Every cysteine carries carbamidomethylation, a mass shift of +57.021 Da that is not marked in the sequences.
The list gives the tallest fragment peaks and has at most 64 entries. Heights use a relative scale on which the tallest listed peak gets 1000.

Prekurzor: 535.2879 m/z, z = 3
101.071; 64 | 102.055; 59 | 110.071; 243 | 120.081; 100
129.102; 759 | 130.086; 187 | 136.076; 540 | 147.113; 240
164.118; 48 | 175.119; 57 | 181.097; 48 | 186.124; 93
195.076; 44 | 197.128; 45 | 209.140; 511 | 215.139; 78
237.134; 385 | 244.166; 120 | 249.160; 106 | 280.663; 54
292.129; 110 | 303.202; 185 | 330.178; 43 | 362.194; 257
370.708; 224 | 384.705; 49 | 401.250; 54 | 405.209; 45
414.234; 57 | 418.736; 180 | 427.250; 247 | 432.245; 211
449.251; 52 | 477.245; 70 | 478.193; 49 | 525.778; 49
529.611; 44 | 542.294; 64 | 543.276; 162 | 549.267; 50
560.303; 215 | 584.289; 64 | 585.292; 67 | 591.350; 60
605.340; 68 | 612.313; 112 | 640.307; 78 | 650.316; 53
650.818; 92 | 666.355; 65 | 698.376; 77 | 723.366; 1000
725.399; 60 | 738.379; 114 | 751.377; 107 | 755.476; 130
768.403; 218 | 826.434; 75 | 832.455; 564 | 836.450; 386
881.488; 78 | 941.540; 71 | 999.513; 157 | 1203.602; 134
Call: KSGKGFYIYQEGVK 99%
Formula: C75H114N18O21 | Calculated mass: 1602.8406 Da | Error: +0.8 ppm | Share of listed intensity explained: 56% | Taxon: Homo sapiens | Observed mass: 1602.842 Da
Peak annotations: 723.366 (y6+) | 129.102 (y1-H2O+) | 136.076 (imm Y) | 836.450 (y7+) | 147.113 (y1+) | 768.403 (b7+) | 560.303 (y5+) | 432.245 (y4+) | 130.086 (y1-NH3+) | 303.202 (y3+) | 543.276 (y5-NH3+) | 999.513 (y8+) | 1203.602 (y10+) | 738.379 (y13++) | 292.129 (YQ internal) | 751.377 (b7-NH3+) | 120.081 (imm F) | 186.124 (GK internal) | 881.488 (b8+) | 605.340 (b6+) | 666.355 (y11++) | 542.294 (y5-H2O+) | 101.071 (imm Q) | 102.055 (imm E) | 414.234 (y4-H2O+) | 401.250 (b4+) | 384.705 (b7++) | 478.193 (YQEG internal) | 529.611 (prec-NH3+++) | 330.178 (SGKG internal)

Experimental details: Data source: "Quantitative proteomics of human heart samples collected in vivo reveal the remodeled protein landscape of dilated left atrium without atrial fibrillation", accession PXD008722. Sample organism: Homo sapiens. The sample: material: right atrium biopsy; clinical group: mitral valve regurgitation; fraction: 10. Digestion protease: trypsin. The instrument was Q Exactive, and the fragmentation method was HCD.